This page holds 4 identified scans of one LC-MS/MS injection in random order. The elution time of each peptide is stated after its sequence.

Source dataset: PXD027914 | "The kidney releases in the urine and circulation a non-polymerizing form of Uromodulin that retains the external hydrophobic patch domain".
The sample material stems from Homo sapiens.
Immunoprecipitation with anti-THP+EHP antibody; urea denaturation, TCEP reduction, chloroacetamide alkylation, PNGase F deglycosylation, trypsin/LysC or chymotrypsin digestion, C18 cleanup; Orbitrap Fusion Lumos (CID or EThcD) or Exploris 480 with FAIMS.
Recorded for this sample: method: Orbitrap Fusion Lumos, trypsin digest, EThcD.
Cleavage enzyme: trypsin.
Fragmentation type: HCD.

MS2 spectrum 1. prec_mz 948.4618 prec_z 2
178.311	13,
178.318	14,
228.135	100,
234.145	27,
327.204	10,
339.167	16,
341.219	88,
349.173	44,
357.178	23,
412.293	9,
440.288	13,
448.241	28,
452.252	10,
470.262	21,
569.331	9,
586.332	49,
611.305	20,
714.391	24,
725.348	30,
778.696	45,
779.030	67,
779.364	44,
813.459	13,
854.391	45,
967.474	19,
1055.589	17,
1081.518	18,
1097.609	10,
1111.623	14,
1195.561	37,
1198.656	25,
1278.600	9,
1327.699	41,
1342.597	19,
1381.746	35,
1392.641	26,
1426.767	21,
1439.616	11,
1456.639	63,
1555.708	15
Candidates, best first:
* LNLVNM(ox)NNIENYVDSK [confident]
Fragment matches: b2 228.135, b3 341.219, y12 1456.639, y7 854.391, y3 349.173, y10 1195.561, y6 725.348, y4 448.241, y2 234.145, y12-CH4SO 1392.641, internal NIE 357.178, y5 611.305, y8 967.474, y11 1342.597, y9 1081.518, internal NIE-H2O 339.167, y13 1555.708, b4 440.288, y12-NH3 1439.616, internal NLV 327.204, a4 412.293, y11-CH4SO 1278.600
tR = 89.7 min

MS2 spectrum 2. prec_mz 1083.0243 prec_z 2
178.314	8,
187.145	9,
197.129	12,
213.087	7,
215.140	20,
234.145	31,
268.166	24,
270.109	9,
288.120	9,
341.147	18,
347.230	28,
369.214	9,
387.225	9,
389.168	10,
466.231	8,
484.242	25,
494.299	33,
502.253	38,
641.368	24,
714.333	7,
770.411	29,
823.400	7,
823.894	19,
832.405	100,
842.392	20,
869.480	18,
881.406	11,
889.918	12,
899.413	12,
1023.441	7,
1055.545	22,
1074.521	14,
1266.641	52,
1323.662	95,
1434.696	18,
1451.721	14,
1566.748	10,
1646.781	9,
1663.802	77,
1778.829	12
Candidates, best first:
* LTATDPDQGPNGEVEFFLSK [confident]
Fragment matches: y15^2 832.405, y12 1323.662, y15 1663.802, y11 1266.641, b5 502.253, y4 494.299, y2 234.145, y6 770.411, y3 347.230, b5-H2O 484.242, y5 641.368, b3-H2O 268.166, y9 1055.545, b2 215.140, b8 842.392, y15-NH3^2 823.894, y13-NH3 1434.696, y7 869.480, internal PDQ 341.147, y13 1451.721, parent-NH3^2 1074.521, y16^2 889.918, b9 899.413, y16 1778.829, b2-H2O 197.129, b9-H2O 881.406, y14 1566.748, internal TATD 389.168, b4 387.225, b4-H2O 369.214, internal ATD-H2O 270.109, y15-NH3 1646.781, internal ATD 288.120, a2 187.145, b7 714.333, internal DP 213.087, y15-H2O^2 823.400
tR = 112.9 min

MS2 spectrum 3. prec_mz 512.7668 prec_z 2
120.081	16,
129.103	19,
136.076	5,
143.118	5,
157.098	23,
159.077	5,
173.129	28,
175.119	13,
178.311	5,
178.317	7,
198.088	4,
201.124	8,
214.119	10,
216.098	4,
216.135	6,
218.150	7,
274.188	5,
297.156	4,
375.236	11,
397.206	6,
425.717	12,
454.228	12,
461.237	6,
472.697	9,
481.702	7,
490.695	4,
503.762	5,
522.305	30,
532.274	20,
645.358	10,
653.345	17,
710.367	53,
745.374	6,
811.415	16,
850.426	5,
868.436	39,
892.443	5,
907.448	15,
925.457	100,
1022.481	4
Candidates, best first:
* VGGTGMFTVR [confident]
Fragment matches: y9 925.457, y6 710.367, y8 868.436, y4 522.305, internal TV-CO 173.129, b2 157.098, a2 129.103, y5 653.345, Imm-F 120.081, y7 811.415, y9-H2O 907.448, y1 175.119, y8-H2O^2 425.717, y9-H2O^2 454.228, y3 375.236, b3 214.119, internal TV 201.124, y7-H2O^2 397.206, parent-H2O^2 503.762, internal GT 159.077, y2 274.188, b4-H2O 297.156, internal GGT 216.098, internal GGT-H2O 198.088
tR = 51.1 min

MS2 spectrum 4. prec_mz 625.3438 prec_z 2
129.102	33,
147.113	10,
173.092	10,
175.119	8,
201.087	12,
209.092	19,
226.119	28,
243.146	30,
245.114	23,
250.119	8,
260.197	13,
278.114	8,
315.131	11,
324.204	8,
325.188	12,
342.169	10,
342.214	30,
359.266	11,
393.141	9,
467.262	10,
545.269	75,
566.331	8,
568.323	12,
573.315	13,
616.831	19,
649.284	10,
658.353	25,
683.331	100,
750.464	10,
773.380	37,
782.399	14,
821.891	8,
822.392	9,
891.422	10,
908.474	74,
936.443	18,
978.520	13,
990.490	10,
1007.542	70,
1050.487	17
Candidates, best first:
* NKVGDDYVVLK [confident]
Fragment matches: y8 908.474, y9 1007.542, y1-H2O 129.102, b2 243.146, b3 342.214, b2-NH3 226.119, parent-NH3^2 616.831, y2 260.197, y10^2 568.323, b3-NH3 325.188, y3 359.266, b9 990.490, y1 147.113, b8 891.422, b3-H2O 324.204
tR = 31.5 min